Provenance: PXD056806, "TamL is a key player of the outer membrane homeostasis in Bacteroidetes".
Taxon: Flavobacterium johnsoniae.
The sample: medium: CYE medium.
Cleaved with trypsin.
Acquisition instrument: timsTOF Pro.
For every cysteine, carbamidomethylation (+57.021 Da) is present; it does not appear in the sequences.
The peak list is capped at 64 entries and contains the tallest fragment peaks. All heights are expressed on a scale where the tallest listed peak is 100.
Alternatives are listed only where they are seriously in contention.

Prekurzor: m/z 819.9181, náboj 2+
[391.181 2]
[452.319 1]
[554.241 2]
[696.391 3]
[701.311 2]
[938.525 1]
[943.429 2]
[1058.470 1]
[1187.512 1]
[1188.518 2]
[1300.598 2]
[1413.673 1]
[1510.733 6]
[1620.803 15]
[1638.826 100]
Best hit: KPLIEDIEFYEDK (0.99)
Modified residues: none
Formula: C76H115N15O25
Calculated mass: 1637.8189 Da
Mass error: +1.7 ppm
Share of listed intensity explained: 89%
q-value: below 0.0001
Protein: Ferredoxin--NADP reductase (Fjoh_1507, A5FJT9)
Location: 125-137
Organism: Flavobacterium johnsoniae
Interpreted peaks: 391.18 y_3+, 554.24 y_4+, 701.31 y_5+, 943.43 y_7+, 1058.47 y_8+, 1187.51 y_9+, 1300.60 y_10+, 1413.67 y_11+, 1510.73 y_12+, 452.32 b_4+, 696.39 b_6+, 938.53 b_8+, 1638.83 prec+, 1188.52 y_9+ iso1